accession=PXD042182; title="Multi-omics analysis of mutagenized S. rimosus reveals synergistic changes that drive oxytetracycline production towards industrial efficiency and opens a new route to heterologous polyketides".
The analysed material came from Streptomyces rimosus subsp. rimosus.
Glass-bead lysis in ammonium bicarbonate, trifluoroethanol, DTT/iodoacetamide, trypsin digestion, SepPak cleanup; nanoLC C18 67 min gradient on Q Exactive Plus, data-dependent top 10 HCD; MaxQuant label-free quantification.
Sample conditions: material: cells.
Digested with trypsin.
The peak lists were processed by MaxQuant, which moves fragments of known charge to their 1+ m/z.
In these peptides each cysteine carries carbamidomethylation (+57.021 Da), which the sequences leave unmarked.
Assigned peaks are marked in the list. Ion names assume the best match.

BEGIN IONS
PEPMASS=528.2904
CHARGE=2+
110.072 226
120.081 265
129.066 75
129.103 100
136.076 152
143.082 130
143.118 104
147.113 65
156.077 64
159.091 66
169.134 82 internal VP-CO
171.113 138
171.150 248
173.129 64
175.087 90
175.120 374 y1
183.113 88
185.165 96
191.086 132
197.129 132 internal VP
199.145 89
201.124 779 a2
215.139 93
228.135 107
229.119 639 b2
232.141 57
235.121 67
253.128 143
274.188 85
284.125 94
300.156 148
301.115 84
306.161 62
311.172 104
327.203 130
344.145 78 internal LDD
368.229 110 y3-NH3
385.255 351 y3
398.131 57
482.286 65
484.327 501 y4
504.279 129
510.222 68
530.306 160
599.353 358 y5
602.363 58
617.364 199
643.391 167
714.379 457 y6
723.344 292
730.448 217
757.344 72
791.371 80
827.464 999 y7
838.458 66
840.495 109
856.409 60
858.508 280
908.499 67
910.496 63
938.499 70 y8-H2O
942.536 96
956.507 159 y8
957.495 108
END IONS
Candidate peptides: {"VELDDVPLR": "99%"}
Calculated monoisotopic mass: 1054.5659 Da
Precursor mass error: +0.4 ppm
Matched intensity: 47%
Cleavages seen: 7 of 8
Source protein: Phosphoribosylformylglycinamidine synthase subunit PurL (purL, A0ABY3Z3V4)
Organism: Streptomyces rimosus
Precursor neutral mass: 1054.566 Da
Residues whose order the peaks leave open: P7-L8